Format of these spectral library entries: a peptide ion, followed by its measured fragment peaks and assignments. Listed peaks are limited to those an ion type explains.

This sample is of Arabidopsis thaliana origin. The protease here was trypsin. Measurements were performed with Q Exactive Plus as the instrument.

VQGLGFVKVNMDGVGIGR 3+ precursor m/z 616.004
120.081 | 2483 (immonium F) / 175.119 | 2068 (y1) / 211.108 | 6593 (b2-17) / 228.134 | 8602 (b2) / 228.171 | 2477 (internal VK) / 232.140 | 1137 (y2) / 285.155 | 6506 (b3) / 304.166 | 1166 (internal GFV) / 375.203 | 1153 (internal GLGF) / 402.246 | 5945 (y4)
558.336 | 9999 (y6) / 573.304 | 3795 (y11^2) / 673.357 | 3636 (y7) / 724.890 | 2916 (y14^2) / 804.398 | 4364 (y8) / 809.941 | 5820 (y16^2) / 918.444 | 6891 (y9) / 1017.515 | 7275 (y10) / 1145.614 | 5451 (y11)
Estimated confidence: 99%

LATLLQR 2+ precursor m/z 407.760
157.133 | 4099 (a2) / 175.118 | 1714 (y1) / 185.128 | 2339 (b2) / 286.150 | 663 (y2-17) / 286.178 | 502 (b3) / 303.176 | 635 (y2) / 342.215 | 802 (y6-18^2) / 416.261 | 4338 (y3) / 529.347 | 3840 (y4) / 630.392 | 9999 (y5)
683.423 | 2196 (y6-18) / 701.425 | 4663 (y6)
Estimated confidence: 99%